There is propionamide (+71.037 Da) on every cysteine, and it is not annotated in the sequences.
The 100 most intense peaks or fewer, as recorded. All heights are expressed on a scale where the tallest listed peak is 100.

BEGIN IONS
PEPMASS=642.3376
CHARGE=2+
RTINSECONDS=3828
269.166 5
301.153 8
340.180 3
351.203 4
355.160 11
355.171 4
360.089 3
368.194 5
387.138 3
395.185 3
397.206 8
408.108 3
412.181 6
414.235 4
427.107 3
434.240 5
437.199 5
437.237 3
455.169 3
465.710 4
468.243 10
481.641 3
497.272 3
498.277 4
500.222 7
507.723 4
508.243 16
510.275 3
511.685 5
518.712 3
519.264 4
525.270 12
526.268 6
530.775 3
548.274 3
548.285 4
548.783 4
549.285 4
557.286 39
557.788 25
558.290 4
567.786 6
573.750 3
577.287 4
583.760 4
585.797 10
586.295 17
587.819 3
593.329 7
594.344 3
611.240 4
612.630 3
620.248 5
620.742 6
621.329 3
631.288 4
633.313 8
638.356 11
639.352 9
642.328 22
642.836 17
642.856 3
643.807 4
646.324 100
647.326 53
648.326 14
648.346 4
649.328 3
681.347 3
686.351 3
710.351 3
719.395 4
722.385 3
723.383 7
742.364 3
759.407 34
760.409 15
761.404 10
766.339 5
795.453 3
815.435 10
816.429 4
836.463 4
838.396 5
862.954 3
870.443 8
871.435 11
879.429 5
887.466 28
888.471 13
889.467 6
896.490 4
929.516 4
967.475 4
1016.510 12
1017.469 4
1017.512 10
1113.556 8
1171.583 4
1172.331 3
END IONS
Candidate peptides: {"LGPEQLPDCLK": "99%"}
Molecular formula: C56H94N14O18S
Monoisotopic mass: 1282.6591 Da
Error: +1.2 ppm
Share of listed intensity explained: 58%
Bond coverage: 7 of 10
Measured neutral mass: 1282.661 Da
Order not fixed by the main ion series: P7-D8, C9-K11
Marked peaks: 355.160 internal-PEQ, 397.206 b4, 412.181 internal-GPEQ, 434.240 y3, 468.243 internal-PEQL, 497.272 a5, 508.243 b5-NH3, 525.270 b5, 526.268 b5 isotope, 548.274 y9-H2O++, 557.286 y9++, 557.788 y9++ isotope, 558.290 y9++ 2nd isotope, 577.287 y10-NH3++, 585.797 y10++, 621.329 b6-NH3, 638.356 b6, 646.324 y5, 647.326 y5 isotope, 648.326 y5 2nd isotope, 649.328 y5 3rd isotope, 759.407 y6, 760.409 y6 isotope, 870.443 y7-NH3, 887.466 y7, 888.471 y7 isotope, 889.467 y7 2nd isotope, 1016.510 y8, 1017.512 y8 isotope, 1113.556 y9

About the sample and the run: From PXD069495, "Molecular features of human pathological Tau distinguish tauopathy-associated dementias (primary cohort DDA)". Species of origin: Homo sapiens. Sample details: material: cerebral cortex; clinical group: chronic traumatic encephalopathy; extract: sarkosyl-insoluble fraction. Cleaved with trypsin. Note that the instrument was timsTOF Pro.